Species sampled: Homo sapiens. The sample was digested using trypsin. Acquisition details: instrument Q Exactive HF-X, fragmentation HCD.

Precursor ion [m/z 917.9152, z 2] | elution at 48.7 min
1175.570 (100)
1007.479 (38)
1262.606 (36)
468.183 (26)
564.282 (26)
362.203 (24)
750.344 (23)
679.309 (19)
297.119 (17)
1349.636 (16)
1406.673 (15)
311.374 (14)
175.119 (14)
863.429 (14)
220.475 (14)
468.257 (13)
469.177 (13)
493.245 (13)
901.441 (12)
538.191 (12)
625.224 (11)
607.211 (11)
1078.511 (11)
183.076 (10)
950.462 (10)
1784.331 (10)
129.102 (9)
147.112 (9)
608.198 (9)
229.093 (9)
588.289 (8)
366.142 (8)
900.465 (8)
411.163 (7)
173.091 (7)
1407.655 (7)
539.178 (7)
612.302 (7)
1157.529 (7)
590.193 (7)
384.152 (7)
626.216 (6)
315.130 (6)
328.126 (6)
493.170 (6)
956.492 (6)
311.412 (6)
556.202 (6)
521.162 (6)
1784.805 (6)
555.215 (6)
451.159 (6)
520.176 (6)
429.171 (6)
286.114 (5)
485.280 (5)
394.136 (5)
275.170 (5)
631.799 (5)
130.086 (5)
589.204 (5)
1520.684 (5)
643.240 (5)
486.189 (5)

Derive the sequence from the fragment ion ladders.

The precursor sits at m/z 917.9152 with charge 2+, so the neutral mass is 1833.816 Da.

The y series is read from the C-terminus and starts from water plus a proton (19.018):
y1 147.112: +128.094 = K
y2 275.170: +128.058 = Q
y3 362.203: +87.033 = S
y4 493.245: +131.042 = M
y5 564.282: +71.037 = A
y6 679.309: +115.027 = D
y7 750.344: +71.035 = A
y8 863.429: +113.085 = L/I
y9 950.462: +87.033 = S
y10 1007.479: +57.017 = G
y11 1078.511: +71.032 = A
y12 1175.570: +97.059 = P
y13 1262.606: +87.036 = S
y14 1349.636: +87.030 = S
y15 1406.673: +57.037 = G
Step from the last y ion to MH+: 428.15 = an unassigned stretch

b ladder, starting at 1.007 for a proton, read from the N-terminus:
b 315.130: +314.123 = possibly Q + W
b 429.171: +114.041 = N
b 486.189: +57.018 = G

Partial sequence: [gap 314.123]NGSSPAGSLADAMSQK. Any L could be I.

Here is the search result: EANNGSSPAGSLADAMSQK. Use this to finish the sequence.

314.123: EAN, 314.123 by calculation
Peptide mass: 1833.816 Da (calculated).

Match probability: 99%
Labelled peaks: y1-H2O = 129.102, y1-NH3 = 130.086, y1 = 147.112, a2 = 173.091, b2-H2O = 183.076, internal NN = 229.093, y2 = 275.170, internal NNG = 286.114, b3-H2O = 297.119, b3 = 315.130, y3 = 362.203, b4-H2O = 411.163, b4 = 429.171, b5-H2O = 468.183, b5 = 486.189, y4 = 493.245, b6-H2O = 555.215, b6-NH3 = 556.202, y5 = 564.282, y12(2+) = 588.289, y13(2+) = 631.799, b7-NH3 = 643.240, y6 = 679.309, y7 = 750.344, y8 = 863.429, y9 = 950.462, y10 = 1007.479, y11 = 1078.511, y12 = 1175.570, y13 = 1262.606, y14 = 1349.636, y15 = 1406.673, y16 = 1520.684